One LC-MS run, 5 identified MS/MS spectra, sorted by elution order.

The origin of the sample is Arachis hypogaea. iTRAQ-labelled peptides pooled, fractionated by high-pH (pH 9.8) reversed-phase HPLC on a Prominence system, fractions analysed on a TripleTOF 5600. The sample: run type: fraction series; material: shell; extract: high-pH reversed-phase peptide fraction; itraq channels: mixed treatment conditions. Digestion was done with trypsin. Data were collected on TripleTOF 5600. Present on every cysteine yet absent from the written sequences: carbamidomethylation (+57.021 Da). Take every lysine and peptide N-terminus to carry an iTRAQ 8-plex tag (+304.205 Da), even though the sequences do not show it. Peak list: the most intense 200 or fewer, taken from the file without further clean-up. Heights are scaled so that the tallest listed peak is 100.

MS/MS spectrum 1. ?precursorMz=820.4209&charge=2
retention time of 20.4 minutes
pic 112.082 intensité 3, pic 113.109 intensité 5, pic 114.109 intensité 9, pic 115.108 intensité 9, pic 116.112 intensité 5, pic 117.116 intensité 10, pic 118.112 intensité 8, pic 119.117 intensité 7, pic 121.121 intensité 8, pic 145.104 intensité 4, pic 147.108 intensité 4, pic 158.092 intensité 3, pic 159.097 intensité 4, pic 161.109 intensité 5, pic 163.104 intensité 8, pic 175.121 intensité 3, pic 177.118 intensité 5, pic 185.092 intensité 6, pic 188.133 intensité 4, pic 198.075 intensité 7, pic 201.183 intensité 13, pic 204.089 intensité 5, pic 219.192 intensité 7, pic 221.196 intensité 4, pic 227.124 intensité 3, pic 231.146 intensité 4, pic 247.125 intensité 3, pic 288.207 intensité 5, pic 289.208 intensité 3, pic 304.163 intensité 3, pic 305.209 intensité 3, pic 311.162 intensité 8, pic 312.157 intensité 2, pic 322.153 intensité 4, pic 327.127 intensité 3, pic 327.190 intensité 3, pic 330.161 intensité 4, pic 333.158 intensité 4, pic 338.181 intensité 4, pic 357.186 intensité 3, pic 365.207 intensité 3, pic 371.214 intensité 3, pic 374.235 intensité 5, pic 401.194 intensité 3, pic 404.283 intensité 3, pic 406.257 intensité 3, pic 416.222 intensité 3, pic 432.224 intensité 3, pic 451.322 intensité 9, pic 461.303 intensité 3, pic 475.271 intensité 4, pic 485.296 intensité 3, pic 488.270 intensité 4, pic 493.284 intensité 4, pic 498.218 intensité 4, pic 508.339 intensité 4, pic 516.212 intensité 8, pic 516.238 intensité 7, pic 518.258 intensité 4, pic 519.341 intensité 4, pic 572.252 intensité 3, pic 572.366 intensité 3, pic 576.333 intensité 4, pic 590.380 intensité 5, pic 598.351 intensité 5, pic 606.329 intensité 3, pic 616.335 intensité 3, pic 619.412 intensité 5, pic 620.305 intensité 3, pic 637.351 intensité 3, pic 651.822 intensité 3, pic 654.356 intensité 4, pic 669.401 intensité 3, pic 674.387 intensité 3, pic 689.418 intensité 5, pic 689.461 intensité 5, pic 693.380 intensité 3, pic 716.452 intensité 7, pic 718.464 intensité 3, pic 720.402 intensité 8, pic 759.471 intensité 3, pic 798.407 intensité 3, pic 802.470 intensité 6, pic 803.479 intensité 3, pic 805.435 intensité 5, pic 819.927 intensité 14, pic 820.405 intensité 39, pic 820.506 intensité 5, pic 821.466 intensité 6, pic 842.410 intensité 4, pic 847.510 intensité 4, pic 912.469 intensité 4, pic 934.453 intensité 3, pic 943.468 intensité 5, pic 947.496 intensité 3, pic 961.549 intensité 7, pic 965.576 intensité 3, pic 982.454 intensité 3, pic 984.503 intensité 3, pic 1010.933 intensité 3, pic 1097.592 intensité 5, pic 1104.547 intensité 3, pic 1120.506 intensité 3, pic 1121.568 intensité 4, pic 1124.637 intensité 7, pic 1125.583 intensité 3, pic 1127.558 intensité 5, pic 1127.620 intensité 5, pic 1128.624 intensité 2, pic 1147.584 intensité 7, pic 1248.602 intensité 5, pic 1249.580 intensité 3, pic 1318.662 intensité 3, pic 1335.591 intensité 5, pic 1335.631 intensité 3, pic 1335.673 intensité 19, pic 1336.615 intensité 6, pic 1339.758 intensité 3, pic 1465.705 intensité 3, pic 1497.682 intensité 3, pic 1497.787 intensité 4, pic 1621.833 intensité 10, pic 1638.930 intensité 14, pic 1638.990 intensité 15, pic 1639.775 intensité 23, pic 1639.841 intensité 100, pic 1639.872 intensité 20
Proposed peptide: STGFTGGLNYYR
Conf.: 90%
Also possible: none
PTMs: only the fixed ones
Matched intensity: 27%
Residues whose order the peaks leave open: G3-F4, L8-Y10
Marked peaks:
- y1, 175.121
- y2, 338.181
- y7, 842.410
- y8, 943.468
- y11, 1248.602
- b2, 493.284
- b7, 912.469
- b11, 1465.705
- y1-NH3, 158.092
- b2-H2O, 475.271
- b9-H2O, 1121.568
- p, 1639.841
- whole tag, 305.209
- reporter, 113.109
- reporter, 114.109
- reporter, 115.108
- reporter, 116.112
- reporter, 117.116
- reporter, 118.112
- reporter, 119.117
- reporter, 121.121

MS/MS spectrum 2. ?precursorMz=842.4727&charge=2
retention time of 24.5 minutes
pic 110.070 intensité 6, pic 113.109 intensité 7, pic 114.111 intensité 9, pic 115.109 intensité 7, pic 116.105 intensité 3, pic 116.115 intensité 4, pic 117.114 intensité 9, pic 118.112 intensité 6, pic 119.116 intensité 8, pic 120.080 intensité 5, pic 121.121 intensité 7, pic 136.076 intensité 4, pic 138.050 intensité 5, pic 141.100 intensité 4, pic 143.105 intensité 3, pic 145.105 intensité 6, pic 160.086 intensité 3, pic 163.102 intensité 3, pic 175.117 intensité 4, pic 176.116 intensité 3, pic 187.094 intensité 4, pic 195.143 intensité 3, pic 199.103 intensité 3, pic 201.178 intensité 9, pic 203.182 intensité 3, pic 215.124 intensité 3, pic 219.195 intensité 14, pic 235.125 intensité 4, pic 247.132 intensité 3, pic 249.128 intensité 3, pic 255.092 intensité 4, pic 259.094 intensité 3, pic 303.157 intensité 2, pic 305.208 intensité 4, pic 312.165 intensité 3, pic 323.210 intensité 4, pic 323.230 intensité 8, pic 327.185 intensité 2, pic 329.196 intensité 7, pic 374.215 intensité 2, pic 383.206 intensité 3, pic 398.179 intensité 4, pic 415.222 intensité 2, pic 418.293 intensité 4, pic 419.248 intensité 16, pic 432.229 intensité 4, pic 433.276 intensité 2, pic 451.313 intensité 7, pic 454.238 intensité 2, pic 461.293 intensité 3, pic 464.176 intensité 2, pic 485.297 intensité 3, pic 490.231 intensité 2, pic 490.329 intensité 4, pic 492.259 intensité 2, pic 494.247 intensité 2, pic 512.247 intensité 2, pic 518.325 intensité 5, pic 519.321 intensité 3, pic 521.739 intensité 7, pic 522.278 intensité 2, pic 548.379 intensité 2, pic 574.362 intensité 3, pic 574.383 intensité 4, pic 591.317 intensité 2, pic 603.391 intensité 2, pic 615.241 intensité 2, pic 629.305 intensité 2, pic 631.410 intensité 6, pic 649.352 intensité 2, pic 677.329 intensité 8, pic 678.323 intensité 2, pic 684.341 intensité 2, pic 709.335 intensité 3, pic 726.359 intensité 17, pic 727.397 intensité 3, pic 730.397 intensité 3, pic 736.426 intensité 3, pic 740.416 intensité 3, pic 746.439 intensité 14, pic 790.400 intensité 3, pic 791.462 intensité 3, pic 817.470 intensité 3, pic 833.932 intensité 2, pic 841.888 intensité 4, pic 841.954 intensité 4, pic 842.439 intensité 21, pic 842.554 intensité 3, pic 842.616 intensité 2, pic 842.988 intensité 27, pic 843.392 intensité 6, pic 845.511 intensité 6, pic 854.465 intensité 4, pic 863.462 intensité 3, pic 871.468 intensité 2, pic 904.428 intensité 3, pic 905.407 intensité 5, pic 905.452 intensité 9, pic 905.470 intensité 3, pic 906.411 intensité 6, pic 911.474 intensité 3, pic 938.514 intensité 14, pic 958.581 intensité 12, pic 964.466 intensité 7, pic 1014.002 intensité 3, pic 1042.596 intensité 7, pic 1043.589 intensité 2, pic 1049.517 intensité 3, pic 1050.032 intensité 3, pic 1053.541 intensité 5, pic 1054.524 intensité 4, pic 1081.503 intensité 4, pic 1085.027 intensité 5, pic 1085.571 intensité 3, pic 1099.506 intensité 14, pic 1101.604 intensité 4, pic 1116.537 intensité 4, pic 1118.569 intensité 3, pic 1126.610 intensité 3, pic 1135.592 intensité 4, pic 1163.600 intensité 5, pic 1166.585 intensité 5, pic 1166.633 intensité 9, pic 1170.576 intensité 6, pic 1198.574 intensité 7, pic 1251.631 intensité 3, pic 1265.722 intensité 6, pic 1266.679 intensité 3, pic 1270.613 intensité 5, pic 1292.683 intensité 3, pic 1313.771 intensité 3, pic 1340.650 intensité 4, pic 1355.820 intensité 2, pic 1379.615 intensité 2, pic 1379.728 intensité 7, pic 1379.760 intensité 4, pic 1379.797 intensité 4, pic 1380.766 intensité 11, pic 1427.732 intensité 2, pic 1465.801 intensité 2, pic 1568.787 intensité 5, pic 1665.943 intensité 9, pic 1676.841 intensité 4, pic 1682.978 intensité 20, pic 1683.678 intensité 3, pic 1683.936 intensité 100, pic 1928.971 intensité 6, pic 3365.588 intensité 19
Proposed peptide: NVIDVIPHYPGR
Conf.: 99%
Also possible: none
PTMs: only the fixed ones
Matched intensity: 24%
Residues whose order the peaks leave open: P10-G11
Marked peaks:
- y1, 175.117
- y3, 329.196
- y4, 492.259
- y5, 629.305
- y6, 726.359
- y8, 938.514
- y9, 1053.541
- y10, 1166.633
- y11, 1265.722
- b1, 419.248
- b2, 518.325
- b3, 631.410
- b4, 746.439
- b5, 845.511
- b6, 958.581
- y3-NH3, 312.165
- y6-NH3, 709.335
- a2, 490.329
- imm H, 110.070
- imm Y, 136.076
- reporter, 113.109
- reporter, 114.111
- reporter, 115.109
- reporter, 116.105
- reporter, 116.115
- reporter, 117.114
- reporter, 118.112
- reporter, 119.116
- reporter, 121.121

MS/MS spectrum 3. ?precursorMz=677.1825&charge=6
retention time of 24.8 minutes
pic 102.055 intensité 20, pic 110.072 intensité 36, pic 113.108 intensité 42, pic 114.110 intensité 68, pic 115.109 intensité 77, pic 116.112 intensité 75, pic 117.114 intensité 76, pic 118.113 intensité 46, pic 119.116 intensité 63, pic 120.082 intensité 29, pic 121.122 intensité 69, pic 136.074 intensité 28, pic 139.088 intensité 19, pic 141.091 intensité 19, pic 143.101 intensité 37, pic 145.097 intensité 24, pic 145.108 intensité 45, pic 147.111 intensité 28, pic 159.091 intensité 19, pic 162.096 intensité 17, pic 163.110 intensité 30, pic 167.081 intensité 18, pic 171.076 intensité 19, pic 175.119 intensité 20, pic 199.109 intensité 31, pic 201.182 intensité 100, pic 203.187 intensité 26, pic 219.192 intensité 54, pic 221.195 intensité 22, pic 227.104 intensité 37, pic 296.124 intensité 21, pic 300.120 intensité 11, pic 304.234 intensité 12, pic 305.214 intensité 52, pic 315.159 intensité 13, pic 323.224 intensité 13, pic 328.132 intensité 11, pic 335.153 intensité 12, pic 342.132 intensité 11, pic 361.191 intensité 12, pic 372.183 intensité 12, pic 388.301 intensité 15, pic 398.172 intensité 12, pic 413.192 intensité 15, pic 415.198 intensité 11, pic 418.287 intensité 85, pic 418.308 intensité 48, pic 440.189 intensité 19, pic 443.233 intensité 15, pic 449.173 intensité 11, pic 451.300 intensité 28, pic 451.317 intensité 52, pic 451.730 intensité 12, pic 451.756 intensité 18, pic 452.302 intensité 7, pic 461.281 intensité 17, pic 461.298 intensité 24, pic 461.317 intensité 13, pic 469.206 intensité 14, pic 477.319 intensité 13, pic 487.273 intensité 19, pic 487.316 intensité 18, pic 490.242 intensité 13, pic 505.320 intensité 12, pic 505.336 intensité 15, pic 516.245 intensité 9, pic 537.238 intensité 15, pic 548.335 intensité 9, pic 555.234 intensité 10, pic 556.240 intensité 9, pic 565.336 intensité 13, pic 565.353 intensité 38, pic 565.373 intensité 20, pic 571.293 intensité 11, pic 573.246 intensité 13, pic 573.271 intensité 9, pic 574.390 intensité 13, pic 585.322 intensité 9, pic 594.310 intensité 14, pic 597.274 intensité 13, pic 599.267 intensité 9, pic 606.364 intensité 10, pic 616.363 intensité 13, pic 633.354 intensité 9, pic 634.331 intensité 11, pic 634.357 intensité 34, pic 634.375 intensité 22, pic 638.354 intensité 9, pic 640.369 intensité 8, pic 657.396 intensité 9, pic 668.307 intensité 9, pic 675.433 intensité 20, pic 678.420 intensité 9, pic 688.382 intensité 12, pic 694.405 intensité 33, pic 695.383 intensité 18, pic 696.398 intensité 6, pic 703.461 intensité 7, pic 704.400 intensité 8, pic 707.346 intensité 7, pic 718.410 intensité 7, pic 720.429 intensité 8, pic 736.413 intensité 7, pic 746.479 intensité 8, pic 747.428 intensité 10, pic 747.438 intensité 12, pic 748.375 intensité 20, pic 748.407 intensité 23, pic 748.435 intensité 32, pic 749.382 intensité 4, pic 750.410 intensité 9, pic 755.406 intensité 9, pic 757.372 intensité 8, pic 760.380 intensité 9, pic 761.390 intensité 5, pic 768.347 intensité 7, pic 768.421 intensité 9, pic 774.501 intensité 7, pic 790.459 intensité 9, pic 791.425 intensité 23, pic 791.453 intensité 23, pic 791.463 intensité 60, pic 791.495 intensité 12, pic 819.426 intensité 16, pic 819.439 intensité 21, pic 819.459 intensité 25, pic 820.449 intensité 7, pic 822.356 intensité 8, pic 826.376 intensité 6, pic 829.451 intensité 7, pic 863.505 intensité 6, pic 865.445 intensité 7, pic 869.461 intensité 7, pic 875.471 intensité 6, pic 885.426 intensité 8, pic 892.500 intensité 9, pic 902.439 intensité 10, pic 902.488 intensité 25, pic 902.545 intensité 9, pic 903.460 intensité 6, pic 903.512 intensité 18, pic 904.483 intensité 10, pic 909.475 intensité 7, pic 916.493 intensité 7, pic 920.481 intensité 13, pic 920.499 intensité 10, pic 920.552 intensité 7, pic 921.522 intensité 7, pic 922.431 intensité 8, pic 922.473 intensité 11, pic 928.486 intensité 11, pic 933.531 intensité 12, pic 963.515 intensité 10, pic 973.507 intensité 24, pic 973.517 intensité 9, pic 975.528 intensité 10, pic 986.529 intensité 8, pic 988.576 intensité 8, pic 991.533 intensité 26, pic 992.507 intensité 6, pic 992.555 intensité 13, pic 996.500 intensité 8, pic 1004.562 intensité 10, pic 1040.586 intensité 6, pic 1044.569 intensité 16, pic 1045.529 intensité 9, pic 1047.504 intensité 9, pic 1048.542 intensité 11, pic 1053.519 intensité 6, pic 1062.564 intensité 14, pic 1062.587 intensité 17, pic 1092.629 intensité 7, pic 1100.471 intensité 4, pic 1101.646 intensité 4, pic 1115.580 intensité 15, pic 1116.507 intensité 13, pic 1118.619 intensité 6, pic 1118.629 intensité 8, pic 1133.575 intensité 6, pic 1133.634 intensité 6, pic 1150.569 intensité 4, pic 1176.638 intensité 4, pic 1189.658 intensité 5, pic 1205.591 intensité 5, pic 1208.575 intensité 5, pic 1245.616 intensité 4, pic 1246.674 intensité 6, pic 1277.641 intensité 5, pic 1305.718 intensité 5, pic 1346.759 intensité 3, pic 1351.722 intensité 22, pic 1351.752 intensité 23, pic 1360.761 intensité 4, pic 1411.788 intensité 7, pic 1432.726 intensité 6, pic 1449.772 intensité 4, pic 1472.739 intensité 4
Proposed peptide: LSENATAAASTEVEIKPSETSAIASAEPENK
Conf.: 90%
Also possible: none
PTMs: only the fixed ones
Matched intensity: 32%
Residues whose order the peaks leave open: L1-S2, A9-E27
Marked peaks:
- y1, 451.317
- y2, 565.353
- y3, 694.405
- y4, 791.453
- b2, 505.336
- b3, 634.375
- b4, 748.407
- b5, 819.459
- b6, 920.481
- b7, 991.533
- b8, 1062.564
- y2-NH3, 548.335
- y5-H2O++, 451.756
- y6-H2O++, 487.273
- y18-NH3++, 1246.674
- b2-H2O, 487.316
- b3-H2O, 616.363
- b6-H2O, 902.488
- b6-NH3, 903.460
- b7-H2O, 973.507
- b8-H2O, 1044.569
- b8-NH3, 1045.529
- b9-H2O, 1115.580
- b12-H2O, 1432.726
- a3, 606.364
- a6, 892.500
- imm E, 102.055
- whole tag, 305.214
- reporter, 113.108
- reporter, 114.110
- reporter, 115.109
- reporter, 116.112
- reporter, 117.114
- reporter, 118.113
- reporter, 119.116
- reporter, 121.122

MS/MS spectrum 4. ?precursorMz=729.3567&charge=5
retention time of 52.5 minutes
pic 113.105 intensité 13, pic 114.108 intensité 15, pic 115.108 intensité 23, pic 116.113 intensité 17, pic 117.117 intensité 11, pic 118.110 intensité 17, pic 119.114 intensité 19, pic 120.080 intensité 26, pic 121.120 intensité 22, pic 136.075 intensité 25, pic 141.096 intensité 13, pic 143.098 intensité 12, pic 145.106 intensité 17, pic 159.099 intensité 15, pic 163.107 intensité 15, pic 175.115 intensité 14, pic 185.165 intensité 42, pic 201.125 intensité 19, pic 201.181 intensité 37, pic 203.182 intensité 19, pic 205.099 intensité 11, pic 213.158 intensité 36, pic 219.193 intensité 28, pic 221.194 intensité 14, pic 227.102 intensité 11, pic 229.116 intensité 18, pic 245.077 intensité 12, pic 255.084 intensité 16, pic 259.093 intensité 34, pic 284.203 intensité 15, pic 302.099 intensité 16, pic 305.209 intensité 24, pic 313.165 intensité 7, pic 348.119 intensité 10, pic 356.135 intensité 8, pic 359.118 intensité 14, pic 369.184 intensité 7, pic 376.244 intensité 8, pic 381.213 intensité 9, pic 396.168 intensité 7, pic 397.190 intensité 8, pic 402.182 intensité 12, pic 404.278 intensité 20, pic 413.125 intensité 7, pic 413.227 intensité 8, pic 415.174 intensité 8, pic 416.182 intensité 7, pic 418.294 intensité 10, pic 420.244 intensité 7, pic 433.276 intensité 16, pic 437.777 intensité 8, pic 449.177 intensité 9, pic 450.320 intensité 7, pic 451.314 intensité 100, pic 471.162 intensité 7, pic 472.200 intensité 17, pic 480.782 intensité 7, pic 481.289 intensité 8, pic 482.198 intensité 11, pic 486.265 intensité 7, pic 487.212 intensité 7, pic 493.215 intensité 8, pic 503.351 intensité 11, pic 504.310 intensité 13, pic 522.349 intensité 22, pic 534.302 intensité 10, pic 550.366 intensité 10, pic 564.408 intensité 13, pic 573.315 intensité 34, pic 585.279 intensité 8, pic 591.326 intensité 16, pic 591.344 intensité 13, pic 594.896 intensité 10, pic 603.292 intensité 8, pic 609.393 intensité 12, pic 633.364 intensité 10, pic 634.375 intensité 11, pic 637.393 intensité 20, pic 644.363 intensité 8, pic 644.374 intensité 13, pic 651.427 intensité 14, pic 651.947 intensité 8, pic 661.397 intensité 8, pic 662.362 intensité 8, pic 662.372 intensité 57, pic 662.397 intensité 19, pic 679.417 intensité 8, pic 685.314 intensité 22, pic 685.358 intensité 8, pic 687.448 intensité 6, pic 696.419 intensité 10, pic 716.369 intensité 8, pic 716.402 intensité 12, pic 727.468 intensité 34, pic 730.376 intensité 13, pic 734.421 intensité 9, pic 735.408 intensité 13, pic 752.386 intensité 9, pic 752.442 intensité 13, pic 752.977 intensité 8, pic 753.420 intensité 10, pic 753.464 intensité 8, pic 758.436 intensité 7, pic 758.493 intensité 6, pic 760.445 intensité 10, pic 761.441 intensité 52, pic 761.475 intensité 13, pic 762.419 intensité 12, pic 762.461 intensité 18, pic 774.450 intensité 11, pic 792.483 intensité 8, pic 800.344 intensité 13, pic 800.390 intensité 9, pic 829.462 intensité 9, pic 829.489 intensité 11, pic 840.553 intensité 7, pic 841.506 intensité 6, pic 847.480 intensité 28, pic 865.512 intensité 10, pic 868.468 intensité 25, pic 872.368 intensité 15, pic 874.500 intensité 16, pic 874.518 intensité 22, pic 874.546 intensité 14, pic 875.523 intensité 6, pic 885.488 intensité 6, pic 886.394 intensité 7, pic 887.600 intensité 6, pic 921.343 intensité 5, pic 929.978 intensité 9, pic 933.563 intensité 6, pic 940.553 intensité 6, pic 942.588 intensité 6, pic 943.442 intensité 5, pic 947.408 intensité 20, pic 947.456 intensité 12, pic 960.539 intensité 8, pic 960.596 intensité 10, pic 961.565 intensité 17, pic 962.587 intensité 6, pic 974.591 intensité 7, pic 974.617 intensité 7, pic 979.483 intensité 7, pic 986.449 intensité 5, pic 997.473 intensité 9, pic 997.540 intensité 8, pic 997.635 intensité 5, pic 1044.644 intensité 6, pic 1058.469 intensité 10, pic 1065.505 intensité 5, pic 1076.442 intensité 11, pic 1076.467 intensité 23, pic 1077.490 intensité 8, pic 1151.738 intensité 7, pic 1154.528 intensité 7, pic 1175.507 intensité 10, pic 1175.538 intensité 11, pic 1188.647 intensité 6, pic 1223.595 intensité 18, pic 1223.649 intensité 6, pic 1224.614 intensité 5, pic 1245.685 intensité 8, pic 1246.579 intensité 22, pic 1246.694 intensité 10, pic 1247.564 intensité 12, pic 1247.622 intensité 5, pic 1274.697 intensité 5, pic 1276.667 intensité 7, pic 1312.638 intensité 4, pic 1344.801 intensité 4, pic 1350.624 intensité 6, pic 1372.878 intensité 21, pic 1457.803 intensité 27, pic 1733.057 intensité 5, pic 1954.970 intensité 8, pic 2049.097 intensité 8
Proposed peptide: AGASAVLVADDIDENLITMDTPEEDGSSAK
Conf.: 90%
Also possible: none
PTMs: only the fixed ones
Matched intensity: 28%
Residues whose order the peaks leave open: V8-A9, I12-T21, P22-E24, D25-G26
Marked peaks:
- y1, 451.314
- y2, 522.349
- y3, 609.393
- y4, 696.419
- y6, 868.468
- y9, 1223.595
- b1, 376.244
- b2, 433.276
- b3, 504.310
- b4, 591.344
- b5, 662.372
- b6, 761.441
- b7, 874.518
- b9, 1044.644
- b11, 1274.697
- y7-H2O, 979.483
- y9-H2O++, 603.292
- y16-H2O++, 997.473
- b5-H2O, 644.374
- a11, 1246.694
- internal ADD, 302.099
- internal TMD, 348.119
- internal DEN, 359.118
- internal IDEN, 472.200
- whole tag, 305.209
- reporter, 113.105
- reporter, 114.108
- reporter, 115.108
- reporter, 116.113
- reporter, 117.117
- reporter, 118.110
- reporter, 119.114
- reporter, 121.120
- b7 isotope, 875.523

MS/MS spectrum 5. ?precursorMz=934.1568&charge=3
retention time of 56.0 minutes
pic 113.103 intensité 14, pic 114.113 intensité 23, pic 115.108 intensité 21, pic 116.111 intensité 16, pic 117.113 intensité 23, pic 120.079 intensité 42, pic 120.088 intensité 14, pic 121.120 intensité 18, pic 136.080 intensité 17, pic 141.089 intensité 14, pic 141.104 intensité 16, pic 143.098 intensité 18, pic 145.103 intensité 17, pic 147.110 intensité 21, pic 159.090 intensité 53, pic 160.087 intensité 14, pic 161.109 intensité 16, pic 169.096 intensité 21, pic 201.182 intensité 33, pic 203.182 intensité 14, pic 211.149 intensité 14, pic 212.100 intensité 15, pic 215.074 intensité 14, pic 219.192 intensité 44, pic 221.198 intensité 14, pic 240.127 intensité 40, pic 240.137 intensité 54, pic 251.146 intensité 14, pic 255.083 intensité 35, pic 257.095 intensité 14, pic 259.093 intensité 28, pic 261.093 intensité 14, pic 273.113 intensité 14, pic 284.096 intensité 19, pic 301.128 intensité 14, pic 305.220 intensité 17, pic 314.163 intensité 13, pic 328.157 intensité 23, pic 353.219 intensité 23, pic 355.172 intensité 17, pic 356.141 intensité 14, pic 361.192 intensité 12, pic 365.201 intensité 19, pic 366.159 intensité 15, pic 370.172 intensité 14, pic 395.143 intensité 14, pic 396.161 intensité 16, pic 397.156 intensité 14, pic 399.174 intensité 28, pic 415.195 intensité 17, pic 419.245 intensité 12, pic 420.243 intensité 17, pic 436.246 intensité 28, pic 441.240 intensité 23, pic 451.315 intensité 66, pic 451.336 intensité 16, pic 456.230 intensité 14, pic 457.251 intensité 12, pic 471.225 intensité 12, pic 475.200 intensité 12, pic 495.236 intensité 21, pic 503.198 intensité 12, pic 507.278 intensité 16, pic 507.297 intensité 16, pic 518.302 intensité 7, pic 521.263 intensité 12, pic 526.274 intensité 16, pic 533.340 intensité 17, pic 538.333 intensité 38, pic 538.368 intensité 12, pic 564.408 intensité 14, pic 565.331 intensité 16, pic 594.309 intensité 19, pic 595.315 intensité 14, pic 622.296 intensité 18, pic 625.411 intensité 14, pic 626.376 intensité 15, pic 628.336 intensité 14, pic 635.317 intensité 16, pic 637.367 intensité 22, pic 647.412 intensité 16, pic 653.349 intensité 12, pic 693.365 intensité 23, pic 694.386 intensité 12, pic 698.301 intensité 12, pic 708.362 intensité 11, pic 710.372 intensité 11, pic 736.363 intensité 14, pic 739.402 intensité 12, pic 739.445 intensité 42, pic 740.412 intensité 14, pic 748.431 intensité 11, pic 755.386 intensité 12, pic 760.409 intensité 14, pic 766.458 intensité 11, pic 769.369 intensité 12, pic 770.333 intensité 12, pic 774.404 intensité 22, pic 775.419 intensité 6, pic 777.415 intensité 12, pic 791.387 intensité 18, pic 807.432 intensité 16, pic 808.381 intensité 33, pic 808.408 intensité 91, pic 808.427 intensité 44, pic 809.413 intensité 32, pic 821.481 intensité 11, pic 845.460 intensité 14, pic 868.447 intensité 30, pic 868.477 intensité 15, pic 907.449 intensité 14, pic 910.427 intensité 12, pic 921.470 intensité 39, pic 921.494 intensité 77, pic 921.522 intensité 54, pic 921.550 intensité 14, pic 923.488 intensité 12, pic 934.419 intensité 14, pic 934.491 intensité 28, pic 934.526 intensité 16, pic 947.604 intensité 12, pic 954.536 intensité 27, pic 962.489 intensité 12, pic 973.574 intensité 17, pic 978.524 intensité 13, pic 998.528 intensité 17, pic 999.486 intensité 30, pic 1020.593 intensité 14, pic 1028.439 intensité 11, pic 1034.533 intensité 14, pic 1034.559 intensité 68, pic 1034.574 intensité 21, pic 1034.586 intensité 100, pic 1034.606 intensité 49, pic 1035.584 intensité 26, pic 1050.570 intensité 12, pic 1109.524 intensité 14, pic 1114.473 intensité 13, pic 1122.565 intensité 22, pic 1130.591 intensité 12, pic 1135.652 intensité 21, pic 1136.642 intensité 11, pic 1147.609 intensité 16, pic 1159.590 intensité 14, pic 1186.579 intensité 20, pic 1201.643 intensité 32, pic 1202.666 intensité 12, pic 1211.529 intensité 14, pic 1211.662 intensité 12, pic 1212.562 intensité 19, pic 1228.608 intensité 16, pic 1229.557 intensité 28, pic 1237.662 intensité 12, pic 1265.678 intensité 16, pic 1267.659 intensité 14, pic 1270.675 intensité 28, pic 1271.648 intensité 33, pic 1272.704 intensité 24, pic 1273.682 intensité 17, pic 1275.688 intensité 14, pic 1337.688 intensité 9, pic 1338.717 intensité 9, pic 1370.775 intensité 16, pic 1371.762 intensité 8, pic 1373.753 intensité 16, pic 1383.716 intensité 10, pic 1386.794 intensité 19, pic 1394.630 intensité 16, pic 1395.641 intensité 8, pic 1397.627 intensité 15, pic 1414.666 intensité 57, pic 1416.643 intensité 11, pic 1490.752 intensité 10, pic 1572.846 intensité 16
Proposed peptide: MASVDIIPAALWNDMENSSK
Conf.: 90%
Also possible: none
PTMs: only the fixed ones
Matched intensity: 20%
Residues whose order the peaks leave open: S3-D5, P8-A9, A10-L11, N13-M15, E16-S19
Marked peaks:
- y1, 451.315
- y5, 868.477
- y9, 1414.666
- b1, 436.246
- b2, 507.297
- b5, 808.427
- b6, 921.494
- b7, 1034.586
- b9, 1202.666
- b11, 1386.794
- b12, 1572.846
- y8-NH3, 1211.529
- y9-NH3, 1397.627
- y11-NH3++, 791.387
- internal IPAA, 353.219
- imm W, 159.090
- reporter, 113.103
- reporter, 114.113
- reporter, 115.108
- reporter, 116.111
- reporter, 117.113
- reporter, 121.120
- b7 isotope, 1035.584